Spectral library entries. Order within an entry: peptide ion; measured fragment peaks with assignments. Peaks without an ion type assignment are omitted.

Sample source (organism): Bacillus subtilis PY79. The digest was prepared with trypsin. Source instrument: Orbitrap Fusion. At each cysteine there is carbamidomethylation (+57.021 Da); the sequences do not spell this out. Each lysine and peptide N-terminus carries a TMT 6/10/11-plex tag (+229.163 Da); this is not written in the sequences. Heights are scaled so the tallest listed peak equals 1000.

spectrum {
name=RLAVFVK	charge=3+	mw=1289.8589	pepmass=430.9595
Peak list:
| 120.081 | 1000 | "immonium F";
| 230.171 | 540 | "intact tag";
| 250.182 | 30 | "b2++";
| 335.235 | 45 | "b4++";
| 376.277 | 890 | "y1";
| 386.270 | 197 | "b1";
| 475.345 | 367 | "y2";
| 482.330 | 265 | "b2-NH3";
| 542.399 | 195 | "a3";
| 553.368 | 506 | "b3-NH3";
| 570.394 | 195 | "b3";
| 622.415 | 560 | "y3";
| 641.468 | 408 | "a4";
| 652.436 | 260 | "b4-NH3";
| 669.463 | 113 | "b4";
| 721.484 | 26 | "y4";
| 788.537 | 312 | "a5";
| 799.506 | 88 | "b5-NH3";
| 816.531 | 291 | "b5";
| 887.604 | 123 | "a6";
| 915.591 | 77 | "b6";
| 1290.863 | 292 | "precursor"
}
Posterior probability: 0.99